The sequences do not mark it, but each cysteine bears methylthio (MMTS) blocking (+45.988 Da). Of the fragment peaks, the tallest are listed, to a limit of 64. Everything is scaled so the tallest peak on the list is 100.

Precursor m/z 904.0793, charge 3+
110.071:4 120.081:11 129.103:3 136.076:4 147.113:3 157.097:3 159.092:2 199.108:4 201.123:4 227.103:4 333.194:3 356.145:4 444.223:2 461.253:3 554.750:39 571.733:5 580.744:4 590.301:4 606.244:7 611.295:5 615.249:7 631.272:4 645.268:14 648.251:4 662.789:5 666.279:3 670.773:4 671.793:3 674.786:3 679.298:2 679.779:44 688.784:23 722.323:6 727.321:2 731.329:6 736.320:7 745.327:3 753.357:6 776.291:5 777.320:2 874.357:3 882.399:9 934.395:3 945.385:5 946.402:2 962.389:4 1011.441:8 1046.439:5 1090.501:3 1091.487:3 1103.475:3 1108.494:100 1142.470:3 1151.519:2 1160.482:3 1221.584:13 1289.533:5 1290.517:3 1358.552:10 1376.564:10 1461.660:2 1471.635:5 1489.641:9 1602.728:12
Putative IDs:
  FPTLEHCATGGESLLPEEYEQWK, probability 99%
Modifications: only the fixed ones
Elemental formula: C121H176N28O39S2
Precursor mass error: +2.6 ppm
Explained intensity: 84%
Cleavages seen: 16 of 22
From protein: medium-chain acyl-CoA ligase (Acsm1, A0A0G2K125)
Taxon: Rattus norvegicus
Peak annotations:
| m/z | ion |
|---|---|
| 147.113 | y1 |
| 333.194 | y2 |
| 461.253 | y3 |
| 590.301 | y4 |
| 753.357 | y5 |
| 882.399 | y6 |
| 1011.441 | y7 |
| 1108.494 | y8 |
| 554.750 | y8++ |
| 1221.584 | y9 |
| 611.295 | y9++ |
| 874.357 | b7 |
| 945.385 | b8 |
| 1046.439 | b9 |
| 1103.475 | b10 |
| 1160.482 | b11 |
| 580.744 | b11++ |
| 1289.533 | b12 |
| 645.268 | b12++ |
| 1376.564 | b13 |
| 688.784 | b13++ |
| 1489.641 | b14 |
| 745.327 | b14++ |
| 1602.728 | b15 |
| 129.103 | y1-H2O |
| 444.223 | y3-NH3 |
| 736.320 | y5-NH3 |
| 1090.501 | y8-H2O |
| 1091.487 | y8-NH3 |
| 1142.470 | b11-H2O |
| 571.733 | b11-H2O++ |
| 1358.552 | b13-H2O |
| 679.779 | b13-H2O++ |
| 1471.635 | b14-H2O |
| 199.108 | int PT |
| 201.123 | int SL |
| 227.103 | int PE |
| 356.145 | int PEE |
| 648.251 | int PEEYE |
| 110.071 | H immonium |
| 120.081 | F immonium |
| 136.076 | Y immonium |
| 159.092 | W immonium |

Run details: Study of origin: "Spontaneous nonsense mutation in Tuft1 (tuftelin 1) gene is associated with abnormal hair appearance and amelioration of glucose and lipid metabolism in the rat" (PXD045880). Species of origin: Rattus norvegicus. Sample details: strain: BXH6 recombinant inbred; material: liver; genotype: wild type. Cleavage enzyme: trypsin. Recorded with HCD fragmentation (instrument: Orbitrap Exploris 480).